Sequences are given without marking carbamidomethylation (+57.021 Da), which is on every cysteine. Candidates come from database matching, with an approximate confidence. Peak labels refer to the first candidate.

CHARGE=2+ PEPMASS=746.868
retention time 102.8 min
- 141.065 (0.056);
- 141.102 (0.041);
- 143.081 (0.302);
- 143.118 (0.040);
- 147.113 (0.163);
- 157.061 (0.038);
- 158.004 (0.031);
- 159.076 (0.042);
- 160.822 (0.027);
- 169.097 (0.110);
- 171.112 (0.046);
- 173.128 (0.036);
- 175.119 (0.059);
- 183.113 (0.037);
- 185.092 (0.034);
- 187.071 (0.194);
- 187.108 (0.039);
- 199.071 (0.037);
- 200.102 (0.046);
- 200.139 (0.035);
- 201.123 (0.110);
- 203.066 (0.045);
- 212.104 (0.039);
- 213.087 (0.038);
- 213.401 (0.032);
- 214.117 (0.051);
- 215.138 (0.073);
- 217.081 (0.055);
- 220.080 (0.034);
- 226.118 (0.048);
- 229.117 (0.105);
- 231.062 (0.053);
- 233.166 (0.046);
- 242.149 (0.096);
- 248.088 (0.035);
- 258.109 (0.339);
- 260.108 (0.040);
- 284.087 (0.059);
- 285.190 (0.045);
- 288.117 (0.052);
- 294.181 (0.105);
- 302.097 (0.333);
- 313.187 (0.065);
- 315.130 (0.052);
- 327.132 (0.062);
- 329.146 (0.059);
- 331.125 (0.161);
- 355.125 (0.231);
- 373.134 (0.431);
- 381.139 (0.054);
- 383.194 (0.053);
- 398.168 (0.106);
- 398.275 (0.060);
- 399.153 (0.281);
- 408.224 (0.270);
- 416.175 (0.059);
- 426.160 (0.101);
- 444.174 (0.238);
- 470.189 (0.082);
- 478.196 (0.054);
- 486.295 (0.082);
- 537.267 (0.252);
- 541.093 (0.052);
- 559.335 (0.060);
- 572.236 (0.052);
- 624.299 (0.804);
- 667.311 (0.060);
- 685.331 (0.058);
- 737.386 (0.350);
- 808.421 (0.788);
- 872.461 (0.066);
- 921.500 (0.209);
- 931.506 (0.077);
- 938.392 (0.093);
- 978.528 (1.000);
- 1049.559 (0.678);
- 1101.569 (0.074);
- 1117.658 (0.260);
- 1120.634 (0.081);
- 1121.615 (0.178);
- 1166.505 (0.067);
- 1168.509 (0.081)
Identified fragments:
| m/z | ion |
|---|---|
| 147.113 | y1 |
| 294.181 | y2 |
| 408.224 | y3 |
| 537.267 | y4 |
| 624.299 | y5 |
| 737.386 | y6 |
| 808.421 | y7 |
| 921.500 | y8 |
| 978.528 | y9 |
| 1049.559 | y10 |
| 143.081 | b2 |
| 258.109 | b3 |
| 373.134 | b4 |
| 444.174 | b5 |
| 572.236 | b7 |
| 355.125 | b4-H2O |
| 426.160 | b5-H2O |
| 667.311 | b8-H2O |
| 416.175 | a5 |
| 143.118 | internal GL-CO |
| 159.076 | internal AD-CO |
| 171.112 | internal GL |
| 173.128 | internal IS-CO |
| 183.113 | internal IS-H2O |
| 187.071 | internal AD |
| 199.071 | internal SE-H2O |
| 200.102 | internal AAG |
| 201.123 | internal IS |
| 203.066 | internal DD-CO |
| 217.081 | internal SE |
| 231.062 | internal DD |
| 242.149 | internal AGL |
| 302.097 | internal ADD |
| 313.187 | internal AAGL |
| 315.130 | internal DAAG |
| 331.125 | internal SEN |
| 478.196 | internal SENF |
Ranked matches:
1. AADDAAGLAISENFK [very strong]
Calculated mass: 1491.7205 Da
Intensity explained: 72%
Bond coverage: 13 of 14
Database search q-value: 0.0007
Observed mass: 1491.721 Da
Stretches of unproven order: none

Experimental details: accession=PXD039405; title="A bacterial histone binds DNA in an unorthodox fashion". The sample: organism: Bdellovibrio bacteriovorus; material: cells; extract: whole cell extract; method: Q Exactive, HCD, 120 min gradient. Digest: trypsin. Frag. method: HCD.